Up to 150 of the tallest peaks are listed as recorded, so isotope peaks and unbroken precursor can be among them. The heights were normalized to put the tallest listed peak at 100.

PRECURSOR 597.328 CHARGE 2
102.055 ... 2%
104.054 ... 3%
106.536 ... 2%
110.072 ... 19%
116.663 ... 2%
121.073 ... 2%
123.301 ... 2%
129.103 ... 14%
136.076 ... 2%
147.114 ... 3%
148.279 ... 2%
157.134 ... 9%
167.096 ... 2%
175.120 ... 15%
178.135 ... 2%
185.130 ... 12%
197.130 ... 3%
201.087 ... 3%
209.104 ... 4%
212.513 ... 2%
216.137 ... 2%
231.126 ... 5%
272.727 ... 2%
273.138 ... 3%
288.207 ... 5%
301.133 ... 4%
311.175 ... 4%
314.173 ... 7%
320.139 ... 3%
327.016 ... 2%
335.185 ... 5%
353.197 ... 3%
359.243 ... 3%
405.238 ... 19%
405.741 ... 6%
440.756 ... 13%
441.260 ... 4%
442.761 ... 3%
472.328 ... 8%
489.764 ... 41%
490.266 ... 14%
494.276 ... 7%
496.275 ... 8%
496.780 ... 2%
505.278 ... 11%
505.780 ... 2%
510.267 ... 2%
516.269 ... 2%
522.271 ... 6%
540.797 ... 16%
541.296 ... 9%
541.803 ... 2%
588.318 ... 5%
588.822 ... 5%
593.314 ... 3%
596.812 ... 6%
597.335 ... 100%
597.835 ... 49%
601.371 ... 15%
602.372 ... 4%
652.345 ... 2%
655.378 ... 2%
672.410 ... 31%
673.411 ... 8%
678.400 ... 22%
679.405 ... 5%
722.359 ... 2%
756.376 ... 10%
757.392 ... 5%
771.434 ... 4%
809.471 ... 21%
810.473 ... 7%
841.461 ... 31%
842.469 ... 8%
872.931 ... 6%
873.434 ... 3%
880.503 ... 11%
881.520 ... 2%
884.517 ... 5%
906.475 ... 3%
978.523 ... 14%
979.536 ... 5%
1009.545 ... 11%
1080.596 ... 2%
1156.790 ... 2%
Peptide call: SKHYGFSVLR (prob. 98%)
Theoretical neutral mass: 1192.6353 Da
Peak assignments: H immonium = 110.072, Y immonium = 136.076, y1 = 175.120, b2 = 216.137, y2 = 288.207, b3-H2O = 335.185, b3 = 353.197, y8²⁺ = 489.764, y8²⁺ isotope = 490.266, b9²⁺ = 510.267, b4 = 516.269, parent-H2O²⁺ = 588.318, parent-NH3²⁺ = 588.822, y6 = 678.400, y6 isotope = 679.405, y7 = 841.461, y7 isotope = 842.469, y8 = 978.523
Probable co-eluting peptide: LAEAHAELAIR/2 at m/z 597.34, with b2 = 185.130, b3 = 314.173, y3 = 359.243, y4 = 472.328, b5 = 522.271, y5 = 601.371, y6 = 672.410, y7 = 809.471, y8 = 880.503, b9 = 906.475, y9 = 1009.545

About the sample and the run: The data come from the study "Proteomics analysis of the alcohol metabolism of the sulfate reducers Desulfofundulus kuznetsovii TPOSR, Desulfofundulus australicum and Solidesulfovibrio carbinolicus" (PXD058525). Proteolysis: trypsin. MS/MS on Orbitrap Exploris 480, fragmentation by HCD.